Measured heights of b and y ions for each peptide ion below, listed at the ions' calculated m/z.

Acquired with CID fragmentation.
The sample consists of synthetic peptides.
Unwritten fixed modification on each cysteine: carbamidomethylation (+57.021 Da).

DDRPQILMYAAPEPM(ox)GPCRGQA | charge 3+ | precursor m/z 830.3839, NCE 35
m=275.14;h=3 y3
m=296.14;h=6 y5 2+
m=363.18;h=8 b6 2+
m=373.17;h=25 y7 2+
m=387.16;h=36 b3
m=431.24;h=70 y4
m=484.22;h=37 b4
m=485.24;h=84 b8 2+
m=495.22;h=684 y9 2+
m=566.78;h=152 b9 2+
m=591.27;h=46 y5
m=602.29;h=655 b10 2+
m=608.27;h=999 y11 2+
m=612.27;h=74 b5
m=637.81;h=895 b11 2+
m=643.78;h=277 y12 2+
m=679.30;h=155 y13 2+
m=686.34;h=96 b12 2+
m=688.32;h=116 y6
m=725.36;h=223 b6
m=745.34;h=228 y7
m=750.86;h=292 b13 2+
m=760.83;h=182 y14 2+
m=799.39;h=232 b14 2+
m=838.44;h=72 b7
m=872.91;h=122 b15 2+
m=882.90;h=67 y16 2+
m=892.38;h=41 y8
m=901.42;h=126 b16 2+
m=939.44;h=61 y17 2+
m=949.94;h=69 b17 2+
m=969.48;h=280 b8
m=989.43;h=603 y9
m=1003.47;h=33 y18 2+
m=1029.96;h=143 b18 2+
m=1051.99;h=42 y19 2+
m=1108.01;h=137 b19 2+
m=1118.47;h=94 y10
m=1132.55;h=122 b9
m=1136.52;h=166 b20 2+
m=1187.56;h=26 y21 2+
m=1200.55;h=33 b21 2+
m=1203.58;h=174 b10
m=1215.52;h=836 y11
m=1274.62;h=744 b11
m=1286.56;h=179 y12
m=1357.60;h=52 y13
m=1371.67;h=23 b12
m=1500.72;h=148 b13
m=1520.66;h=11 y14
m=1597.77;h=3 b14
m=1651.70;h=2 y15
m=1744.80;h=5 b15
m=1801.82;h=2 b16

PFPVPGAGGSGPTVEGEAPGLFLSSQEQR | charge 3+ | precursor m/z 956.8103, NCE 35
m=303.18;h=80 y2
m=324.16;h=13 y5 2+
m=342.18;h=82 b3
m=424.22;h=36 y7 2+
m=432.22;h=217 y3
m=441.25;h=609 b4
m=554.29;h=23 y9 2+
m=560.28;h=157 y4
m=595.32;h=33 b6
m=631.33;h=756 y11 2+
m=647.31;h=558 y5
m=666.36;h=309 b7
m=723.38;h=39 b8
m=731.37;h=83 y13 2+
m=734.34;h=622 y6
m=759.88;h=138 y14 2+
m=780.40;h=54 b9
m=824.40;h=194 y15 2+
m=847.43;h=379 y7
m=867.44;h=161 b10
m=873.94;h=80 y16 2+
m=972.99;h=24 y18 2+
m=994.50;h=789 y8
m=1001.50;h=76 y19 2+
m=1021.51;h=37 b12
m=1045.01;h=45 y20 2+
m=1073.52;h=59 y21 2+
m=1102.03;h=125 y22 2+
m=1107.58;h=96 y9
m=1122.56;h=124 b13
m=1137.55;h=42 y23 2+
m=1164.60;h=81 y10
m=1214.59;h=431 y25 2+
m=1221.63;h=460 b14
m=1261.65;h=999 y11
m=1312.65;h=78 y27 2+
m=1332.69;h=169 y12
m=1350.67;h=172 b15
m=1407.69;h=99 b16
m=1518.75;h=66 y14
m=1536.73;h=208 b17
m=1607.77;h=726 b18
m=1647.80;h=27 y15
m=1746.87;h=7 y16
m=1874.93;h=31 b21

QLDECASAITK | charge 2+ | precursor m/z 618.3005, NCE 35
m=242.15;h=95 b2
m=248.16;h=595 y2
m=260.16;h=15 y5 2+
m=357.18;h=54 b3
m=361.24;h=354 y3
m=375.69;h=22 y7 2+
m=432.28;h=388 y4
m=440.22;h=144 y8 2+
m=486.22;h=178 b4
m=497.73;h=248 y9 2+
m=519.31;h=890 y5
m=554.27;h=37 y10 2+
m=590.35;h=835 y6
m=646.25;h=11 b5
m=717.29;h=44 b6
m=750.38;h=999 y7
m=804.32;h=29 b7
m=875.36;h=35 b8
m=879.42;h=226 y8
m=988.44;h=108 b9
m=994.45;h=703 y9
m=1089.49;h=42 b10
m=1107.54;h=30 y10

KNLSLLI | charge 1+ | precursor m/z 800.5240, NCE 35
m=243.15;h=131 b2
m=245.19;h=33 y2
m=356.23;h=70 b3
m=358.27;h=13 y3
m=443.26;h=72 b4
m=445.30;h=22 y4
m=556.35;h=437 b5
m=558.39;h=43 y5
m=669.43;h=999 b6
m=672.43;h=88 y6

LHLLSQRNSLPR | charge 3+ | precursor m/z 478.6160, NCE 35
m=136.59;h=1 y2 2+
m=175.12;h=8 y1
m=236.65;h=1 y4 2+
m=251.15;h=267 b2
m=272.17;h=10 y2
m=364.23;h=107 b3
m=371.72;h=2 y6 2+
m=385.26;h=4 y3
m=424.76;h=12 b7 2+
m=435.75;h=12 y7 2+
m=472.29;h=50 y4
m=525.30;h=8 b9 2+
m=535.81;h=258 y9 2+
m=564.35;h=2 b5
m=581.84;h=5 b10 2+
m=586.33;h=10 y5
m=592.35;h=999 y10 2+
m=630.36;h=1 b11 2+
m=660.88;h=20 y11 2+
m=692.41;h=2 b6
m=742.43;h=1 y6

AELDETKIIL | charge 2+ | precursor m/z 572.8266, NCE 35
m=201.09;h=69 b2
m=245.19;h=188 y2
m=314.17;h=32 b3
m=358.27;h=20 y3
m=394.20;h=6 b7 2+
m=416.24;h=3 y7 2+
m=429.20;h=36 b4
m=450.74;h=174 b8 2+
m=472.79;h=96 y8 2+
m=486.36;h=59 y4
m=507.28;h=999 b9 2+
m=537.31;h=13 y9 2+
m=558.24;h=40 b5
m=587.41;h=75 y5
m=659.29;h=69 b6
m=716.46;h=47 y6
m=787.38;h=84 b7
m=831.48;h=96 y7
m=900.47;h=895 b8
m=944.57;h=134 y8
m=1013.55;h=478 b9

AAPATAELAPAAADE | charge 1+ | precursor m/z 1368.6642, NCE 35
m=405.16;h=6 y4
m=412.22;h=4 b5
m=476.20;h=2 y5
m=483.26;h=10 b6
m=573.25;h=482 y6
m=612.30;h=36 b7
m=644.29;h=238 y7
m=725.38;h=357 b8
m=757.37;h=68 y8
m=796.42;h=999 b9
m=886.42;h=61 y9
m=893.47;h=93 b10
m=957.45;h=27 y10
m=964.51;h=174 b11
m=1035.55;h=413 b12
m=1058.50;h=29 y11
m=1106.58;h=419 b13
m=1129.54;h=2 y12
m=1221.61;h=161 b14
m=1226.59;h=611 y13
m=1297.63;h=5 y14